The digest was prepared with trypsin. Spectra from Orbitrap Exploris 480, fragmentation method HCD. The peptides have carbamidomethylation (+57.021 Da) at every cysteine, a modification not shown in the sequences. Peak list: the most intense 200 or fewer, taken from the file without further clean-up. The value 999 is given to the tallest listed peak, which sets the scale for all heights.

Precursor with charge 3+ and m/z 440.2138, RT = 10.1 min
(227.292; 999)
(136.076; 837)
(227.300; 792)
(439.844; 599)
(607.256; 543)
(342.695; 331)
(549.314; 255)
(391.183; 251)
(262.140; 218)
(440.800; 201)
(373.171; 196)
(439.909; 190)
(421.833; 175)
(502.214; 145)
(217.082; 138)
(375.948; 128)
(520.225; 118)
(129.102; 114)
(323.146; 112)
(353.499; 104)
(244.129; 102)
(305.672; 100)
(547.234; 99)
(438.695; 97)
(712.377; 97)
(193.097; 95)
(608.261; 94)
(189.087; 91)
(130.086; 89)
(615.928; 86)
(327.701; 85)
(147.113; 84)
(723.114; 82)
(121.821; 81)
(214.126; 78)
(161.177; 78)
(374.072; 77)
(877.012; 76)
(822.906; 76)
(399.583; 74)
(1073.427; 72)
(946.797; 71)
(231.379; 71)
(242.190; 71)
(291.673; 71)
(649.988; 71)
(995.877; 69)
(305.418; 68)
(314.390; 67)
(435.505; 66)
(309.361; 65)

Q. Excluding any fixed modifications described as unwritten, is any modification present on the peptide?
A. No, none to report.

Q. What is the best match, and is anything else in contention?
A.
* IIHGAGYSEEDK | 99%

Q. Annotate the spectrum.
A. 147.113 is y1; 262.140 is y2; 391.183 is y3; 520.225 is y4; 607.256 is y5; 549.314 is b6; 712.377 is b7; 129.102 is y1-H2O; 130.086 is y1-NH3; 244.129 is y2-H2O; 373.171 is y3-H2O; 502.214 is y4-H2O; 323.146 is int. HGAG; 136.076 is imm. Y; 608.261 is y5 isotope

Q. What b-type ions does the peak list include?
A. b6 and b7.

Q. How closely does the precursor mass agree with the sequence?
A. The calculated m/z is 440.2140, so the error is -0.4 ppm.

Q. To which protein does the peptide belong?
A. Guanine nucleotide-binding protein subunit alpha-11 (GNA11, P29992), residues 61 to 72.

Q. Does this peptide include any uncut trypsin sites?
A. It has none.